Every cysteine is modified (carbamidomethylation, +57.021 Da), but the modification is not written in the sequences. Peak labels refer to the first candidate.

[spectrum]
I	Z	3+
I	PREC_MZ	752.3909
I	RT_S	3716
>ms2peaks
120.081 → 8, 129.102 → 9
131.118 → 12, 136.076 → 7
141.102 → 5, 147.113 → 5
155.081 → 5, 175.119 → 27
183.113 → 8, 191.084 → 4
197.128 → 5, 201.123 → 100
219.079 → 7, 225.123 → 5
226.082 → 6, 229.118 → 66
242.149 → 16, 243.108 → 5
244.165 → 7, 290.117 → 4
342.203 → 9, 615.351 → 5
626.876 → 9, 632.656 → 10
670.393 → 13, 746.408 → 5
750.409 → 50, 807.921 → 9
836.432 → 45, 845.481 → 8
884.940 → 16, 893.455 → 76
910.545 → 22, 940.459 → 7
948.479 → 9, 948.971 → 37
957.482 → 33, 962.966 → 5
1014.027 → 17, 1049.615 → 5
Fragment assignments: a2 201.12; y16++ 893.46; b2 229.12; y13++ 750.41; y15++ 836.43; y17-NH3++ 948.97; y17++ 957.48; y1 175.12; y8 910.55; y18++ 1014.03; y16-NH3++ 884.94; int LQ 242.15; y12++ 670.39; y17-H2O++ 948.48; b3 342.20; y14++ 807.92; y11++ 626.88; y9-NH3 1049.62; int QN 243.11; int PV 197.13; y5 615.35
Leading candidate: DLLQNGDCSSVRPVVNQVVR
Match probability: 99%
Chemical formula: C93H159N31O32S | Share of listed intensity explained: 82% | Residues whose order the peaks leave open: D1-L2, S10-R12, P13-V15, N16-V19

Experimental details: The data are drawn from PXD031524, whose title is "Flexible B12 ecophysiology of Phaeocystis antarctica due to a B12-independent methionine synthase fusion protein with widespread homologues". The sample was taken from Phaeocystis antarctica. Protease used: trypsin. Recorded on Q Exactive.